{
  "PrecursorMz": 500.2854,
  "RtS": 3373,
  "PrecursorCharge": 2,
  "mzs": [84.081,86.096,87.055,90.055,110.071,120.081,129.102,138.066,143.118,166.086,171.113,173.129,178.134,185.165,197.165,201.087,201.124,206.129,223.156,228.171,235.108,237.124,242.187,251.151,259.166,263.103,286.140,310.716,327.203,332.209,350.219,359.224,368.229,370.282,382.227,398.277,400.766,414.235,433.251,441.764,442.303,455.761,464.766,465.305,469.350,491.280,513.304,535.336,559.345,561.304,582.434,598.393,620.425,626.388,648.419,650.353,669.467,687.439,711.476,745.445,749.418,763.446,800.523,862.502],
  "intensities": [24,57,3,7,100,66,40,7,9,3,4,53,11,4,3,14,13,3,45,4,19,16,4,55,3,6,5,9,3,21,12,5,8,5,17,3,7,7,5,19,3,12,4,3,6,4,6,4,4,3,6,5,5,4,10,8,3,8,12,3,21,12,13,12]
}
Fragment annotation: 110.071 = H immonium, 120.081 = F immonium, 86.096 = L/I immonium, 251.151 = b2, 223.156 = a2, 84.081 = K-NH3 immonium, 332.209 = b3-H2O, 749.418 = y7, 235.108 = int DF-CO, 382.227 = b7(2+), 237.124 = y2, 763.446 = b7, 455.761 = b8(2+), 350.219 = b3, 862.502 = y8, 648.419 = b6, 143.118 = int GL-CO, 650.353 = y6, 90.055 = y1, 414.235 = int KGLD, 263.103 = int DF, 620.425 = a6, 286.140 = int GLD, 535.336 = b5, 228.171 = int VK, 171.113 = int GL, 491.280 = precursor-H2O(2+), 259.166 = b5-H2O(2+), 398.277 = int LVKG
Best hit: HLVKGLDFA (prob. 99%)
Modified residues: none
Molecular formula: C47H74N12O12
Theoretical neutral mass: 998.5549 Da
Cleavages seen: 7 of 8
Source protein: Protein Red (IK, Q13123)
Species: Homo sapiens
Order not fixed by the main ion series: K4-G5
Likely also present: SILKKVLEA (2+), giving 201.124 = b2, 442.303 = b4, 559.345 = y5, 669.467 = b6, 687.439 = y6, 800.523 = y7

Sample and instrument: Species of origin: Homo sapiens. The sample: run type: fraction series; strain: SK-N-MC expressing HLA-A*02:01; material: cells; health: Ewing sarcoma; treatment: interferon gamma; dose: 100 IU/mL; time: 24 h; extract: HLA class I peptides (bb7.2 immunoprecipitation); fraction: 1. There was no protease digestion in this experiment. Acquisition: HCD on Orbitrap Fusion.